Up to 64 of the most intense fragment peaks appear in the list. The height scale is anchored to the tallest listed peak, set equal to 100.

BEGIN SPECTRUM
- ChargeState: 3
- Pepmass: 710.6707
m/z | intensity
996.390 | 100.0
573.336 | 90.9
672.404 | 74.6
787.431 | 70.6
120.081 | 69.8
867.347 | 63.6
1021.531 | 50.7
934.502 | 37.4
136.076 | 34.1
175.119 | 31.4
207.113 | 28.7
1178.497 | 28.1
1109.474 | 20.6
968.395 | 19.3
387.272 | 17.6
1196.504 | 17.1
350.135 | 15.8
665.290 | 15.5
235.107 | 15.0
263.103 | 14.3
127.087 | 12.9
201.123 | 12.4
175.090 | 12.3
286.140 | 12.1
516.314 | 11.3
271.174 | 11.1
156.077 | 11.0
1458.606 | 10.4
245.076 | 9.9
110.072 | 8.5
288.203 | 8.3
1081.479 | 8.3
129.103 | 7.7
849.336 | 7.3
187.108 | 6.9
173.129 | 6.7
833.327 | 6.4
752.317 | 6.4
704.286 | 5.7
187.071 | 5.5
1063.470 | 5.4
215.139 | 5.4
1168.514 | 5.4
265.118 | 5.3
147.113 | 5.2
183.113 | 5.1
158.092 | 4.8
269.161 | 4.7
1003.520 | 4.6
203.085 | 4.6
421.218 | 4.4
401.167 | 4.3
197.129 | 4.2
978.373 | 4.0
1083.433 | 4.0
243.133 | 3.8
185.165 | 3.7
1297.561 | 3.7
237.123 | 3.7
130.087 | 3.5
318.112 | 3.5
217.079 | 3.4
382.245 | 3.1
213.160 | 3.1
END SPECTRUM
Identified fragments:
175.119,y1
288.203,y2
387.272,y3
516.314,y4
573.336,y5
672.404,y6
787.431,y7
934.502,y8
1021.531,y9
265.118,b2
421.218,b3
665.290,b5
752.317,b6
867.347,b7
996.390,b8
1109.474,b9
1196.504,b10
1458.606,b12
158.092,y1-NH3
271.174,y2-NH3
1003.520,y9-H2O
849.336,b7-H2O
978.373,b8-H2O
1178.497,b10-H2O
237.123,a2
968.395,a8
1081.479,a9
1168.514,a10
173.129,int(LS-CO)
183.113,int(LS-H2O)
185.165,int(VI-CO)
187.071,int(GE)
201.123,int(LS)
207.113,int(SF-CO)
213.160,int(VI)
215.139,int(EL-CO)
217.079,int(ED-CO)
235.107,int(SF)
243.133,int(EL)
245.076,int(ED)
263.103,int(FD)
286.140,int(VGE)
350.135,int(SFD)
401.167,int(DVGE)
120.081,imm(F)
136.076,imm(Y)
Candidate peptides:
1) YTREDSDELSFDVGEVIR (confidence 0.99)
Monoisotopic mass: 2128.9913 Da; Intensity explained: 90%; Residues whose order the peaks leave open: Y1-T2, E4-D5

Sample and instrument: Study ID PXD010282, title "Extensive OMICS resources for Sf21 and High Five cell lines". Organisms in this study: Spodoptera frugiperda and Trichoplusia ni. Recorded for this sample: strain: Sf21; material: cells; extract: tryptic peptides, high pH reversed-phase prefractionated; method: MaxQuant Andromeda peak list, HCD FTMS. Enzymatic digestion was performed using trypsin. Note that fragments of known charge are reported as if singly charged.